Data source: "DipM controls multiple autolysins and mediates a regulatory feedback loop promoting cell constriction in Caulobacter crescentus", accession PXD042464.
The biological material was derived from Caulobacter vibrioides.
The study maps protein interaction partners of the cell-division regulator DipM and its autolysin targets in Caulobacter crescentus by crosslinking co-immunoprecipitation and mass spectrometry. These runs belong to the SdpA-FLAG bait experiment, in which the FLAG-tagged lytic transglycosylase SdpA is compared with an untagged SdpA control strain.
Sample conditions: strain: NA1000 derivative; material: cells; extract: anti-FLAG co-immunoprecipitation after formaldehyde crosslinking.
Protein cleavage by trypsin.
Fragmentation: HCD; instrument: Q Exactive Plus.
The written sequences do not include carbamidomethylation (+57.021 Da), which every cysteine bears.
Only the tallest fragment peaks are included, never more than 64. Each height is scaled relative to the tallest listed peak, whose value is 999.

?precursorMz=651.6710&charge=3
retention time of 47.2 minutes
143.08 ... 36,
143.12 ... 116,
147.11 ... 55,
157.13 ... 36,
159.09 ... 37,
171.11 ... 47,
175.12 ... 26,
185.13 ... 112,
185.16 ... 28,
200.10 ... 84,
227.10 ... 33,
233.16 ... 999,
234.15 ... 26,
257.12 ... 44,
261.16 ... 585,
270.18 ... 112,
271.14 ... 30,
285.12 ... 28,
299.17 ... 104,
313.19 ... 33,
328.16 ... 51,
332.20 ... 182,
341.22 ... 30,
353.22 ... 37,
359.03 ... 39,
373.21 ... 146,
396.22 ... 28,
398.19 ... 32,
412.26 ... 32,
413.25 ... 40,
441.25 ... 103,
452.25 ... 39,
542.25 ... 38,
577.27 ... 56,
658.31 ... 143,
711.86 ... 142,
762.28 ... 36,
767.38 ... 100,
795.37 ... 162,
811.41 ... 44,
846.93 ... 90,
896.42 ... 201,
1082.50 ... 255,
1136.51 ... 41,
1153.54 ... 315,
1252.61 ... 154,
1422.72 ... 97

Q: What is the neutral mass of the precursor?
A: 1951.991 Da; that is (m/z − 1.00728) times 3.

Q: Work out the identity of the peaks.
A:
* 143.08 = int. AA
* 143.12 = int. GL-CO
* 147.11 = y1
* 157.13 = int. LA-CO
* 159.09 = imm. W
* 171.11 = int. GL
* 185.13 = int. LA
* 200.10 = int. AQ
* 227.10 = int. PE
* 233.16 = a2
* 257.12 = int. AQG
* 261.16 = b2
* 270.18 = int. GLV
* 271.14 = int. AAQ
* 299.17 = int. QGL
* 328.16 = int. AAQG
* 332.20 = b3
* 341.22 = int. GLVA
* 373.21 = y3
* 398.19 = y7^2
* 577.27 = y10^2
* 658.31 = y6
* 711.86 = y13^2
* 767.38 = y14-NH3^2
* 795.37 = y7
* 811.41 = y15^2
* 846.93 = y16^2
* 896.42 = y8
* 1082.50 = y9
* 1136.51 = y10-NH3
* 1153.54 = y10
* 1252.61 = y11
* 1422.72 = y13

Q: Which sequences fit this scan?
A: FLAAQGLVAWTHGNNPEK, high

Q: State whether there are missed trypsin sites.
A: None present.

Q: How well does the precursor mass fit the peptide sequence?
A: The error is +0.4 ppm, given a calculated m/z of 651.6708.

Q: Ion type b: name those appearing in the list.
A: b2 and b3.